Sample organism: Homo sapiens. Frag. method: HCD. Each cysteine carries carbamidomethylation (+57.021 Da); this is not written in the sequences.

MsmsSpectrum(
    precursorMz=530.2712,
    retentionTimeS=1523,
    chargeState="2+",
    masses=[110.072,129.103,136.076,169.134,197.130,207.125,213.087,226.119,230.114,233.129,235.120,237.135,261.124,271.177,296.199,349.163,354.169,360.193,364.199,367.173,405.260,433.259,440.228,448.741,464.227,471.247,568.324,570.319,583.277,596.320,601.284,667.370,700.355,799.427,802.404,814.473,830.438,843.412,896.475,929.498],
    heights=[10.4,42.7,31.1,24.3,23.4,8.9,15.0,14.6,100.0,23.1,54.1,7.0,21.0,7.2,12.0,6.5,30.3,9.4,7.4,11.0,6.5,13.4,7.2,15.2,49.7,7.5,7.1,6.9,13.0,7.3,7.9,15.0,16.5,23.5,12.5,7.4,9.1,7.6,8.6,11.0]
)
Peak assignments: 230.114 (y2 +PN) | 367.173 (y3 +H) | 464.227 (y4 +P) | 601.284 (y5 +H) | 700.355 (y6 +V) | 799.427 (y7 +V) | 896.475 (y8 +P) | 448.741 (y8++) | 261.124 (b2 +YP) | 360.193 (b3 +V) | 596.320 (b5 +VH) | 830.438 (b7 +PH) | 213.087 (y2-NH3) | 349.163 (y3-H2O) | 440.228 (y8-NH3++) | 233.129 (a2) | 568.324 (a5) | 169.134 (int PV-CO) | 197.130 (int PV) | 207.125 (int HP-CO) | 235.120 (int HP) | 237.135 (int VH) | 296.199 (int PVV) | 433.259 (int PVVH) | 471.247 (int VHPH) | 667.370 (int PVVHPH) | 110.072 (imm H) | 136.076 (imm Y)
Candidates:
1. YPVVHPHPN (very high, 99%)
Mods: none; Molecular formula: C50H70N14O12; Mass error: -1.8 ppm; Explained intensity: 77%; Cleavages seen: 7 of 8; Species: Homo sapiens; Measured neutral mass: 1058.528 Da; Order not shown by the fragments: P8-N9